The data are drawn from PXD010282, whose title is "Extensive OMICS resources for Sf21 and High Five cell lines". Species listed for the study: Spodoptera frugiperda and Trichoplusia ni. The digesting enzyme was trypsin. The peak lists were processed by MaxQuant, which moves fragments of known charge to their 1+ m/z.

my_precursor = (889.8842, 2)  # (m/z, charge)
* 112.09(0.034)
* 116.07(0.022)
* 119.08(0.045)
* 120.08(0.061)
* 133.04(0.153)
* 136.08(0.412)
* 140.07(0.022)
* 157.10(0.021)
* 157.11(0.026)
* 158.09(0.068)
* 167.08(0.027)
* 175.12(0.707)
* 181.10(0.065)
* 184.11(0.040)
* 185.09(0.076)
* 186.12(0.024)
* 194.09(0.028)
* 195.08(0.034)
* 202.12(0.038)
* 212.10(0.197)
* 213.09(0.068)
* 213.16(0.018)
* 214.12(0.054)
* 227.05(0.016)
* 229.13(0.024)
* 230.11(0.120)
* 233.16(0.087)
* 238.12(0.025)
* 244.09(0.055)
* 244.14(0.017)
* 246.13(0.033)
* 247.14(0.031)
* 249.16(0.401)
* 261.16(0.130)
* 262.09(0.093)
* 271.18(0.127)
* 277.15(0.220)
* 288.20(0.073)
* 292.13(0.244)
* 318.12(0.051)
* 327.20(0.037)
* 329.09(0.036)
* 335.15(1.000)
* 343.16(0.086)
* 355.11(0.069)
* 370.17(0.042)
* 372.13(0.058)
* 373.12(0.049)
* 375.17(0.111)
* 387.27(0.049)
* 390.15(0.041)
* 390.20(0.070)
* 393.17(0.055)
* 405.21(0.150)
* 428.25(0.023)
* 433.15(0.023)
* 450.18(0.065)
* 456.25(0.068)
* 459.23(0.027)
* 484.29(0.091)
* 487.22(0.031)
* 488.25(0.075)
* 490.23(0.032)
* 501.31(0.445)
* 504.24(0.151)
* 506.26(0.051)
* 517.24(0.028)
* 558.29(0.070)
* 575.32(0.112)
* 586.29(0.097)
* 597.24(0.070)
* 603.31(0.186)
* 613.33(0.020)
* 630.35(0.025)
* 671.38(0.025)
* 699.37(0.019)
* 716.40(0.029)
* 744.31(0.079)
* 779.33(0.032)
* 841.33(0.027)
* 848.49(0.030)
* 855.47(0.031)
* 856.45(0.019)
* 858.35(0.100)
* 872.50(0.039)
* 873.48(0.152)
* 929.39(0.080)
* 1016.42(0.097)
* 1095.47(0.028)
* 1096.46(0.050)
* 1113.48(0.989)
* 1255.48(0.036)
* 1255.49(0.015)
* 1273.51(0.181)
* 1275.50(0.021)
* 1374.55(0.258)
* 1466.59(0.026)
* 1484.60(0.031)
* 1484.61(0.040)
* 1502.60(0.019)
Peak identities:
y1 +R 175.12
y2 +C[Carbamidomethyl] 335.15
y3 +D 450.18
y4 +F 597.24
y5 +F 744.31
y6 +N 858.35
y7 +A 929.39
y8 +S 1016.42
y9 +P 1113.48
y10 +C[Carbamidomethyl] 1273.51
y11 +T 1374.55
y12 +Q 1502.60
b2 +IY 277.15
b3 +Q 405.21
b4 +T 506.26
y1-H2O 157.11
y1-NH3 158.09
y2-NH3 318.12
y3-NH3 433.15
y6-NH3 841.33
y9-H2O 1095.47
y9-NH3 1096.46
y10-H2O 1255.49
y12-H2O 1484.61
b4-H2O 488.25
a2 249.16
internal PS-CO 157.10
internal PS-H2O 167.08
internal PS 185.09
internal QT-CO 202.12
internal QT-H2O 212.10
internal QT 230.11
internal TC[Carbamidomethyl] 262.09
internal YQ 292.13
internal PSAN 370.17
internal QTC[Carbamidomethyl]-H2O 372.13
internal YQT-H2O 375.17
internal QTC[Carbamidomethyl] 390.15
internal YQT 393.17
internal PSANF 517.24
imm R-NH3 112.09
imm F 120.08
imm C(cam) 133.04
imm Y 136.08
Best hit: IYQTC[Carbamidomethyl]PSANFFDC[Carbamidomethyl]R
Posterior probability: 0.99
Mods: carbamidomethylation on C5 and carbamidomethylation on C13; Chemical formula: C77H111N21O24S2; Calculated mass: 1777.7552 Da; Error: -0.8 ppm; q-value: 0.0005; Observed mass: 1777.754 Da; Peptide ends: one end was not made by the enzyme